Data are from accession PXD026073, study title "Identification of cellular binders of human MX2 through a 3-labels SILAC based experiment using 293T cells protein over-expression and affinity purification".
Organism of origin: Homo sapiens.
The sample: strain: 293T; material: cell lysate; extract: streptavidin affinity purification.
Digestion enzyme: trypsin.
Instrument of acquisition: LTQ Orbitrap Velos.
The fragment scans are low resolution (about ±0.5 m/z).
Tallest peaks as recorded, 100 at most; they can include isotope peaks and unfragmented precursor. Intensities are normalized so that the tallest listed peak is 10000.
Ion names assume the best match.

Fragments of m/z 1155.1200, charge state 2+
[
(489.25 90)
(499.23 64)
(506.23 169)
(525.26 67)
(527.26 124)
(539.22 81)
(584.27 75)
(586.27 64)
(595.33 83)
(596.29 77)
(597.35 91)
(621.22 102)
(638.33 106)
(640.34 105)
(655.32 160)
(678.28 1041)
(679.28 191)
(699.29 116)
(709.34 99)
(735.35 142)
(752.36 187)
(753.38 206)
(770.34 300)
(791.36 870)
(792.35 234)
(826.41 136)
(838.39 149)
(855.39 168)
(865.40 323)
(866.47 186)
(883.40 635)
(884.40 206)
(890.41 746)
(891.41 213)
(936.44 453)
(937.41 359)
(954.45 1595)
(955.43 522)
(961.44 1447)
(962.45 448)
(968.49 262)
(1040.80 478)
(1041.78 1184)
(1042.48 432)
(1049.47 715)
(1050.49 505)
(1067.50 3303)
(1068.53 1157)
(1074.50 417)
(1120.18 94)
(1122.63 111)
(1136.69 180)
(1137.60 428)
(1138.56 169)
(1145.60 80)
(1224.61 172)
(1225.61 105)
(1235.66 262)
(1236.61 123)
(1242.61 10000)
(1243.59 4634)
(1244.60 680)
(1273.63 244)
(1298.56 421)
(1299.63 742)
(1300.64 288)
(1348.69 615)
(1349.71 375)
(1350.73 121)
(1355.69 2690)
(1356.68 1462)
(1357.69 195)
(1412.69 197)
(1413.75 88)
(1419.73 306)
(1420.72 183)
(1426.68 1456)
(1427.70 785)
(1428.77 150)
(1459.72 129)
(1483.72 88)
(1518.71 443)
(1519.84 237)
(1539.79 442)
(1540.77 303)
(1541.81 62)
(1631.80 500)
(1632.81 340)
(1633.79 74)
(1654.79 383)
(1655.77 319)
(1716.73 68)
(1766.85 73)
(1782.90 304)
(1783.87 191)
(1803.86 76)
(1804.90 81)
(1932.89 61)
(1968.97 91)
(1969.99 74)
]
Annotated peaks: y7 = 678.28; y8 +I = 791.36; y9 +V = 890.41; y10 +A = 961.44; y11 +I = 1074.50; y13 +PA = 1242.61; y14 +L = 1355.69; y15 +A = 1426.68; y16 +L = 1539.79; y17 +D = 1654.79; y18 +Q = 1782.90; b7 = 770.34; b8 +L = 883.40; b9 +A = 954.45; b10 +L = 1067.50; b12 +PA = 1235.66; b13 +I = 1348.69; b14 +A = 1419.73; b15 +V = 1518.71; b16 +I = 1631.80; b7-NH3 = 753.38; b8-H2O = 865.40; b9-H2O = 936.44; b10-H2O = 1049.47; y7 iso1 = 679.28; y8 iso1 = 792.35; b8-H2O iso1 = 866.47; b8 iso1 = 884.40; y9 iso1 = 891.41; b9 iso1 = 955.43; y10 iso1 = 962.45; b10 iso1 = 1068.53; b12 iso1 = 1236.61; y13 iso1 = 1243.59; b13 iso1 = 1349.71; y14 iso1 = 1356.68; b14 iso1 = 1420.72; y15 iso1 = 1427.70; b15 iso1 = 1519.84; y16 iso1 = 1540.77; b16 iso1 = 1632.81; y17 iso1 = 1655.77; y18 iso1 = 1783.87
Candidate: ALGVE(+57.02)QDLALPAIAVIGDQSSGK
Confidence in the match: 0.60
Also possible: (+57.02)-ALGVEQDLALPAIAVIGDQSSGK (confidence 0.10); anything else (confidence 0.30)
These differ only in where the modification sits.